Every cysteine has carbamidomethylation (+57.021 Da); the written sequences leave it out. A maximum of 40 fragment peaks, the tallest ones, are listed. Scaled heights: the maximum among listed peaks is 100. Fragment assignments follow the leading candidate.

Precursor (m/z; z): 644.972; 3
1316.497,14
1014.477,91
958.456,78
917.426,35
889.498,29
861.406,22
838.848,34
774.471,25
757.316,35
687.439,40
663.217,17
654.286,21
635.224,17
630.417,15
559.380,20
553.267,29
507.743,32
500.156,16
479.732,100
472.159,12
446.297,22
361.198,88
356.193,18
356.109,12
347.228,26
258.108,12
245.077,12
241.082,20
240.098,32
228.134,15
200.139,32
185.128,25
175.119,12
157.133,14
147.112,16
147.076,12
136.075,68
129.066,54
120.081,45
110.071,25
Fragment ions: 687.439 = y7 | 200.139 = a2 | 889.498 = y9 | 347.228 = y3 | 774.471 = y8 | 446.297 = y4 | 559.380 = y5 | 356.193 = b3 | 147.112 = y1 | 630.417 = y6 | 228.134 = b2
Best candidate: NLQGEN[Deamidated]EEEDSGAIVTVK (85%)
Mods: deamidation on N6
Elemental formula: C79H129N21O35
Calculated mass: 1931.8960 Da
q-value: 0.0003
Source protein: Glycinin G2 (GY2, P04405)
Residues: 239-256
Precursor neutral mass: 1931.894 Da

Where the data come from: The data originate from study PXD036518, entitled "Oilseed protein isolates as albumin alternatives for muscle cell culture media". Recorded for this sample: organism: Glycine max; material: soybean protein isolate; extract: alkaline extraction, acid precipitation, soluble at pH 7.2, ultrafiltration 3 kDa. Enzyme used for proteolysis: trypsin. Instrument used: Orbitrap Exploris 480. Fragmentation used: HCD.